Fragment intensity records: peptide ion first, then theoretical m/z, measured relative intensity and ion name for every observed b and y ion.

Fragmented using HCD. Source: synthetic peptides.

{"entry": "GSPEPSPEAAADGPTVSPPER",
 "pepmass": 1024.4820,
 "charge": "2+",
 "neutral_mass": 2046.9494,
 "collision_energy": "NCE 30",
 "mzs": [175.12,242.11,371.16,401.21,468.21,498.27,555.24,585.30,684.37,747.37,781.34,785.42,790.88,839.41,852.37,882.47,903.93,923.41,939.49,952.46,994.45,995.97,1054.52,1109.47,1125.55,1196.59,1267.63,1396.67,1463.66,1493.72,1550.70,1580.76,1677.81],
 "intensities": [7,7,20,5,5,69,21,63,7,60,4,2,4,100,5,16,2,5,73,58,4,2,28,5,31,27,19,4,3,35,2,6,19],
 "annotation": ["y1","b3","b4","y3","b5","y4","b6","y5","y6","y15++","b8","y7","y16++","y17++","b9","y8","y18++","b10","y9","y19++","b11","y20++","y10","b12","y11","y12","y13","y14","b16","y15","b17","y16","y17"]}

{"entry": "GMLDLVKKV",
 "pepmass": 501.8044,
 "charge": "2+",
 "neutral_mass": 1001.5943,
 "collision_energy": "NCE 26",
 "mzs": [118.09,189.07,246.18,302.15,351.23,374.28,407.77,417.18,443.26,473.29,530.26,586.43,629.33,701.46,814.54,885.52],
 "intensities": [39,73,37,20,8,32,88,23,6,14,15,25,14,91,100,26],
 "annotation": ["y1","b2","y2","b3","y6++","y3","y7++","b4","b8++","y8++","b5","y5","b6","y6","y7","b8"]}

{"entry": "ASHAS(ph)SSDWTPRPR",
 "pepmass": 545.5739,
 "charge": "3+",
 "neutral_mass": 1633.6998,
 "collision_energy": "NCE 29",
 "mzs": [159.08,175.12,263.17,272.17,296.14,313.69,367.17,406.73,464.24,507.76,525.33,551.28,626.37,634.77,670.29,738.82,823.26],
 "intensities": [3,6,8,6,39,4,14,100,3,8,13,30,3,17,8,4,15],
 "annotation": ["b2","y1","y4++","y2","b3","y5++","b4","y6++","y7++","y8++","y4","y9++","y5","y10++","y11++","y12++","b8"]}